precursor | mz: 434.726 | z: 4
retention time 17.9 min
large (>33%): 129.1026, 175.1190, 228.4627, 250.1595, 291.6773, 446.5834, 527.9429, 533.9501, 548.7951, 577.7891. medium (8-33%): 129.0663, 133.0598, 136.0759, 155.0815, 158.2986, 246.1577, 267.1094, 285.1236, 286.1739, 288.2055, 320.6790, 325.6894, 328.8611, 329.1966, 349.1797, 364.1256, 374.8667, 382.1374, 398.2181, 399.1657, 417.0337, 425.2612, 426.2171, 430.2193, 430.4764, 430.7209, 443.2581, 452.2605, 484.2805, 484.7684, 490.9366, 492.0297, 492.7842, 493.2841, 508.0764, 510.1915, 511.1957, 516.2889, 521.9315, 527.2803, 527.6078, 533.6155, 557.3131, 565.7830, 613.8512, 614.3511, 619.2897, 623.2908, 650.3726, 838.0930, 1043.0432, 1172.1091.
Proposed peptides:
#1 HEDQLEVTREPARR [high]
PTMs: none | Chemical formula: C71H118N26O25 | Monoisotopic mass: 1734.8761 Da | Matched intensity: 38% | Bond coverage: 9 of 13 | Taxon: Homo sapiens | Neutral mass: 1734.875 Da
What each peak is: 250.1595 [y4++], 175.1190 [y1], 548.7951 [y9-NH3++], 533.9501 [y13+++ iso1], 267.1094 [b2], 557.3131 [y9++], 430.4764 [p-NH3++++], 614.3511 [y10++ iso1], 533.6155 [y13+++], 613.8512 [y10++], 493.2841 [y8++ iso1], 443.2581 [y7++], 484.2805 [y8-NH3++], 382.1374 [b3], 452.2605 [y11+++], 492.7842 [y8++], 329.1966 [y8+++ iso1], 619.2897 [b10++], 430.2193 [p-H2O++++], 328.8611 [y8+++], 364.1256 [b3-H2O], 510.1915 [b4]

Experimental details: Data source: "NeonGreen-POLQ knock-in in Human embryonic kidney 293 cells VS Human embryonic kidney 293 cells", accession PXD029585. Sampled organism(s): Homo sapiens. Sample conditions: strain: HEK-293T; material: nuclear extract; extract: mNeonGreen-Trap immunoprecipitation. Digestion protease: trypsin. Recorded with HCD fragmentation (instrument: Orbitrap Exploris 480).